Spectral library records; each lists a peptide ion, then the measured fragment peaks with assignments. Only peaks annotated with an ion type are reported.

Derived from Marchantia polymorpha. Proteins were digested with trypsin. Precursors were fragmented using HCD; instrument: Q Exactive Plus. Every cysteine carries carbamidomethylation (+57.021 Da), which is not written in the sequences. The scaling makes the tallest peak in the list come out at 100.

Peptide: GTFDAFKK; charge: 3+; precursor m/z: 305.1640
```text
120.081=100 imm(F)
129.102=41 y1-H2O
130.086=6 y1-NH3
131.081=18 a2
141.066=2 b2-H2O
147.113=11 y1
159.076=10 b2
187.072=2 int(DA)
235.107=9 int(FD-CO)
247.161=5 y4^2
257.197=3 y2-H2O
258.181=2 y2-NH3
263.102=10 int(FD)
275.207=10 y2
276.170=9 int(FK)
286.156=2 y7^3
288.134=2 b3-H2O
299.161=2 precursor-H2O^3
334.140=5 int(FDA)
369.202=1 y6-H2O^2
378.208=11 y6^2
384.190=1 b7^2
403.159=4 b4-H2O
404.264=1 y3-H2O
422.275=8 y3
474.200=1 b5-H2O
493.313=14 y4
590.329=1 y5-H2O
591.318=1 y5-NH3
608.339=20 y5
```
Posterior probability: 99%

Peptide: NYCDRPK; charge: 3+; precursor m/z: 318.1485
```text
112.087=22 imm(R-NH3)
129.102=100 y1-H2O
130.086=45 y1-NH3
133.043=10 imm(C(cam))
136.075=73 imm(Y)
147.113=67 y1
200.637=15 y3^2
226.154=14 y2-H2O
244.166=24 y2
258.150=50 y4^2
261.087=13 b2-NH3
312.149=31 precursor-H2O^3
329.652=44 y5-NH3^2
338.166=73 y5^2
400.267=19 y3
410.697=18 y6-H2O^2
515.295=32 y4
675.323=16 y5
```
Posterior probability: 99%

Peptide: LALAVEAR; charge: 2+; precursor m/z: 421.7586
```text
102.055=5 imm(E)
143.118=20 int(AV-CO)
157.109=5 y1-H2O
157.133=85 a2
158.093=7 y1-NH3
171.113=9 int(AV)
175.119=44 y1
185.128=87 b2
246.155=44 y2
284.198=5 int(LAV)
298.213=11 b3
375.196=15 y3
474.267=59 y4
545.303=100 y5
658.386=93 y6
729.424=53 y7
```
Posterior probability: 99%